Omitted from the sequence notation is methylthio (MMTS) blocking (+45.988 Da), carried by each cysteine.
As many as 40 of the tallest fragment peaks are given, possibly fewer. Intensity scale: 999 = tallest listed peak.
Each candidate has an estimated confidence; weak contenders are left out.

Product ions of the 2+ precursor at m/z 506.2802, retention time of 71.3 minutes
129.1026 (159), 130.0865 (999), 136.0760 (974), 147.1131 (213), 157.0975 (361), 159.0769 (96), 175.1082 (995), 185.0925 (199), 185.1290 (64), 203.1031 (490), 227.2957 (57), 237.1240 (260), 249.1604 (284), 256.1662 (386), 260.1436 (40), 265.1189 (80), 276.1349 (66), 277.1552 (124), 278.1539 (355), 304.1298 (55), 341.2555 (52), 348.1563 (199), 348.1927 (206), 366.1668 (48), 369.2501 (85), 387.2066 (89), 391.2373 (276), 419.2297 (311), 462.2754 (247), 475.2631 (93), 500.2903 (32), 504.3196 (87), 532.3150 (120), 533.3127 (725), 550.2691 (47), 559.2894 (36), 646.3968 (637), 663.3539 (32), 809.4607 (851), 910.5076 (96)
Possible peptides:
1. TTYIAALMK (99%)
Mods: none | Molecular formula: C46H78N10O13S | Error: -1.2 ppm | Share of listed intensity explained: 89% | Cleavages seen: 8 of 8 | Measured neutral mass: 1010.546 Da
Interpreted peaks: 130.09 = y1-NH3, 175.11 = a2, 136.08 = Y immonium, 809.46 = y7, 533.31 = y5, 646.40 = y6, 203.10 = b2, 256.17 = int IAA, 278.15 = y2, 419.23 = int YIAA, 249.16 = int YI-CO, 391.24 = y3, 237.12 = int TY-CO, 462.28 = y4, 147.11 = y1, 348.19 = int YIA, 185.09 = b2-H2O, 348.16 = b3-H2O, 129.10 = y1-H2O, 277.16 = int YI, 910.51 = y8, 387.21 = int AALM, 369.25 = int IAAL, 265.12 = int TY, 185.13 = int IA, 366.17 = b3, 260.14 = y2-H2O

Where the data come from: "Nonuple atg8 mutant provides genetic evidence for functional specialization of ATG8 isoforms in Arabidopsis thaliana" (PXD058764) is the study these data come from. Sample: Arabidopsis thaliana. Sample conditions: strain: Col-0; material: seedlings, 7-day-old; extract: streptavidin pull-down of biotinylated proteins, on-bead trypsin digest. Protein digestion was performed with trypsin. Fragmentation by HCD; spectra measured on Orbitrap Exploris 480.